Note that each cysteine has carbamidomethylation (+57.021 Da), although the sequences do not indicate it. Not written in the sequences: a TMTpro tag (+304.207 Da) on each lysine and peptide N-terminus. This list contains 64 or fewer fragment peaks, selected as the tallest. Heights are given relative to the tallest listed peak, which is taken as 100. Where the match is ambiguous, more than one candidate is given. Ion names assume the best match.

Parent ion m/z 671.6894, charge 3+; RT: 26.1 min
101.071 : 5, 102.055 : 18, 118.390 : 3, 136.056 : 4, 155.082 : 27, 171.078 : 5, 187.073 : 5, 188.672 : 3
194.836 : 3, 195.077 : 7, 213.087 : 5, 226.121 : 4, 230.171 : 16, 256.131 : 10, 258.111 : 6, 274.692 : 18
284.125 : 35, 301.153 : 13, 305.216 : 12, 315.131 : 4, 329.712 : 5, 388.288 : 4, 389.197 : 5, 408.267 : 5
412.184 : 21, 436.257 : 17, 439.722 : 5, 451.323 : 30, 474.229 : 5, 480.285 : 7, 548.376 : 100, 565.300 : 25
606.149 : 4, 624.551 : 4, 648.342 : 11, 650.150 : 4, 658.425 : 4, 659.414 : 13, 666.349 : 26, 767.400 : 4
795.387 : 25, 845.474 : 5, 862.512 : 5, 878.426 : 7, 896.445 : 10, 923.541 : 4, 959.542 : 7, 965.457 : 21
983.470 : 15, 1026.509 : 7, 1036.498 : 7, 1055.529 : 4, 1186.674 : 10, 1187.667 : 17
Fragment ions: 451.323 [y1]; 548.376 [y2]; 274.692 [y2++]; 862.512 [y5]; 959.542 [y6]; 480.285 [y6++]; 436.257 [b1]; 565.300 [b2]; 666.349 [b3]; 795.387 [b4]; 896.445 [b5]; 983.470 [b6]; 658.425 [y3-H2O]; 659.414 [y3-NH3]; 845.474 [y5-NH3]; 648.342 [b3-H2O]; 878.426 [b5-H2O]; 965.457 [b6-H2O]; 1036.498 [b7-H2O]; 408.267 [a1]; 767.400 [a4]; 155.082 [int. PG]; 187.073 [int. GE]; 226.121 [int. QP]; 256.131 [int. SAP]; 258.111 [int. EQ]; 284.125 [int. PGE]; 315.131 [int. GEQ]; 412.184 [int. PGEQ]; 101.071 [Imm-Q]; 102.055 [Imm-E]; 305.216 [intact tag]
Likeliest peptide: METETSAPGEQPK
Chance of being right: 0.99
Formula: C73[13C]14H143N17[15N]4O30S | Matched intensity: 79% | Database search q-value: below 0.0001 | Protein: Electrogenic sodium bicarbonate cotransporter 1 (Slc4a4, O88343) | Protein positions: 857-869 | Protein's organism: Mus musculus | Measured neutral mass: 2012.046 Da | Order taken from the database: G9-Q11

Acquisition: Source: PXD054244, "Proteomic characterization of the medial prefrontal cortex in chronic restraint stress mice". The sample under study is from Mus musculus. Sample conditions: material: medial prefrontal cortex. The peptides result from digestion with trypsin. Note that the instrument was Orbitrap Fusion Lumos.